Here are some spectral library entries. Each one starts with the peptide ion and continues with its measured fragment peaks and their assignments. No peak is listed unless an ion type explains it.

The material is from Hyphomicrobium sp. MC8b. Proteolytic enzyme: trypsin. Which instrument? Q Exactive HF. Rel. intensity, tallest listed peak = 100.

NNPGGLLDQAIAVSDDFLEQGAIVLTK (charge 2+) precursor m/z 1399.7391
212.102 <31%> NP internal
213.160 <8%> IV internal
229.092 <20%> b2
248.161 <27%> y2
309.118 <24%> b3-NH3
315.130 <15%> DQA internal
325.187 <51%> PGGL internal
357.177 <7%> LDQ internal
361.242 <40%> y3
423.160 <29%> b5-NH3
428.214 <7%> LDQA internal
438.271 <50%> PGGLL internal
460.312 <55%> y4
536.245 <34%> b6-NH3
553.295 <99%> PGGLLD internal
573.394 <24%> y5
644.437 <9%> y6
648.347 <21%> b7-H2O
649.331 <26%> b7-NH3
666.358 <19%> b7
701.454 <42%> y7
763.363 <8%> b8-H2O
812.489 <9%> y8-NH3
829.512 <32%> y8
892.404 <19%> b9-NH3
909.429 <16%> b9
936.514 <31%> y18-H2O++
958.555 <27%> y9
962.466 <8%> b10-H2O
963.446 <55%> b10-NH3
980.477 <25%> b10
1071.622 <17%> y10
1076.519 <27%> b11-NH3
1093.543 <22%> b11
1147.556 <17%> b12-NH3
1218.719 <27%> y11
1333.716 <27%> y12
1448.739 <17%> y13
1535.795 <100%> y14
1634.854 <41%> y15
1687.893 <8%> y16-H2O
1705.899 <83%> y16
1818.995 <30%> y17
1890.002 <22%> y18
2133.081 <16%> y20
Estimated confidence: very high, 99%

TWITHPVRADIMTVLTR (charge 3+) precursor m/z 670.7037
157.110 <3%> y1-H2O
158.092 <4%> y1-NH3
159.091 <18%> Imm-W
169.133 <5%> PV-CO internal
175.119 <38%> y1
197.127 <4%> PV internal
211.119 <5%> TH-CO internal
215.139 <9%> IT internal
221.102 <3%> TH-H2O internal
235.117 <3%> HP internal
239.113 <22%> TH internal
259.139 <11%> y2-NH3
260.139 <100%> a2
270.123 <3%> b2-H2O
276.167 <3%> y2
288.134 <75%> b2
334.187 <4%> HPV internal
352.197 <5%> y6-NH3++
372.224 <5%> y3-NH3
389.250 <3%> y3
539.293 <13%> PVRAD internal
588.332 <4%> y10++
589.365 <10%> y5
677.887 <8%> y12-NH3++
686.392 <86%> y12++
720.401 <10%> y6
745.914 <4%> y13-H2O++
746.402 <5%> y13-NH3++
754.918 <30%> y13++
805.447 <57%> y14++
833.493 <36%> y7
852.982 <4%> y15-H2O++
861.988 <52%> y15++
948.515 <10%> y8
955.023 <4%> y16++
1019.546 <15%> y9
1158.623 <9%> y10-NH3
1354.749 <30%> y12-NH3
Estimated confidence: very high, 99%